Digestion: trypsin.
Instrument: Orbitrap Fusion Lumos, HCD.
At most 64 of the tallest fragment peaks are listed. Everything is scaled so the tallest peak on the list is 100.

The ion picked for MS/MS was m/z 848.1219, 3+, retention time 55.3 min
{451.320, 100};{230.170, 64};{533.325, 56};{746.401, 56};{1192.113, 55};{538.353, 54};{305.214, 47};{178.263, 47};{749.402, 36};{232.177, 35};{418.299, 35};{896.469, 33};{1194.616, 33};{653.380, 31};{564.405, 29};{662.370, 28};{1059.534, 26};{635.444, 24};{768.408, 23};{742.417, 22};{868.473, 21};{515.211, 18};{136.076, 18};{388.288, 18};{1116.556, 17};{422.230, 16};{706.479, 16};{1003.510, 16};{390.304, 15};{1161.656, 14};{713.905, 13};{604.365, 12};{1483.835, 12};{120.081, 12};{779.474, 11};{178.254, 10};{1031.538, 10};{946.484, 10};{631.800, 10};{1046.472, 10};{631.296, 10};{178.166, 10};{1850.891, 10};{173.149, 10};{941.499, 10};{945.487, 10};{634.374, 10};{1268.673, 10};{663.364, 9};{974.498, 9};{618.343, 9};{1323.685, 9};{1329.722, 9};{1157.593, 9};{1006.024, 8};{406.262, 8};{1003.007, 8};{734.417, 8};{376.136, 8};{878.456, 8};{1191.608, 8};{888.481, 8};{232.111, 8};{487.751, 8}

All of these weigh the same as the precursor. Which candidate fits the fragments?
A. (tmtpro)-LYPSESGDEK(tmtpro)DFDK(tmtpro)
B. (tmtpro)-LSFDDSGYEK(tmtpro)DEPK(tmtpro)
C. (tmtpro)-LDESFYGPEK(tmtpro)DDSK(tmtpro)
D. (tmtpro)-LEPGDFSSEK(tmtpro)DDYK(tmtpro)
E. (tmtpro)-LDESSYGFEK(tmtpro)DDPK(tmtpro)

(tmtpro)-LDESFYGPEK(tmtpro)DDSK(tmtpro), choice C.

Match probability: 0.99
Peaks accounted for:
mz,ion
451.320,y1
538.353,y2
653.380,y3
768.408,y4
713.905,y7++
1483.835,y8
742.417,y8++
418.299,b1
533.325,b2
662.370,b3
749.402,b4
896.469,b5
1059.534,b6
1116.556,b7
945.487,b11++
1003.007,b12++
888.481,y10-H2O++
878.456,b5-H2O
390.304,a1
634.374,a3
868.473,a5
1031.538,a6
663.364,internal-K(tmtpro)DD
120.081,F immonium
136.076,Y immonium
305.214,cleaved tag
1003.510,b12++ isotope